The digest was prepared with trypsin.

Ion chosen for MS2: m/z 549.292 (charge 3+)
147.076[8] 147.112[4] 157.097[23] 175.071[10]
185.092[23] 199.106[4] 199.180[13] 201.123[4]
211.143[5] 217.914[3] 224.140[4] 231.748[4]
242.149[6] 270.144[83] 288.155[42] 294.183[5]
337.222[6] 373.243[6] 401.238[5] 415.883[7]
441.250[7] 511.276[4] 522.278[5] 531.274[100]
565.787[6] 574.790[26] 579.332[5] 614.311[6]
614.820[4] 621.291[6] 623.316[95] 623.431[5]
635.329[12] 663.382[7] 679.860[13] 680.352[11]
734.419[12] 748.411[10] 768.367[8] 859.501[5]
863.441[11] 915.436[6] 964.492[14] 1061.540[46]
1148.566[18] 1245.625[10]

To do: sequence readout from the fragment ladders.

With a charge of 3+, the precursor at m/z 549.292 amounts to 1644.854 Da as a neutral molecule.

From a start of water plus a proton (19.018), the y ions read from the C-terminal end:
y1 147.112: +128.094 = K
y2 294.183: +147.071 = F
y3 441.250: +147.067 = F
y4 635.329: +194.079 = H(+57.02)
y5 748.411: +113.082 = L/I
y6 863.441: +115.030 = D
y7 964.492: +101.051 = T
y8 1061.540: +97.048 = P
y9 1148.566: +87.026 = S
y10 1245.625: +97.059 = P
From the last y ion to the whole peptide (MH+): 400.24 = residues left unassigned

b series | from N-terminus | start H+ (1.007):
b2 175.071: +174.064 = tentatively S + S
b3 288.155: +113.084 = L/I
b4 401.238: +113.083 = L/I

From these steps alone: <gap 174.064>LLPSPTDLH[Carbamidomethyl]FFK. Leu and Ile weigh the same, so both are written L.

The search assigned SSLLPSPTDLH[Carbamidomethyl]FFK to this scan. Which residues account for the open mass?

SS accounts for the 174.064 gap (calc. 174.064).
Peptide mass: 1644.851 Da (calculated).

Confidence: 90%
Fragment matches: y1 (147.112), y2 (294.183), y3 (441.250), y4 (635.329), y5 (748.411), y6 (863.441), y7 (964.492), y8 (1061.540), y8++ (531.274), y9 (1148.566), y9++ (574.790), y10 (1245.625), y10++ (623.316), y11++ (679.860), b2 (175.071), b3 (288.155), b4 (401.238), y9-H2O++ (565.787), y10-H2O++ (614.311), b3-H2O (270.144), a2 (147.076), a4 (373.243), internal PS-CO (157.097), internal PS (185.092), internal PT (199.106), internal SL (201.123), internal LP (211.143), internal PTDLH[Carbamidomethyl]F (768.367)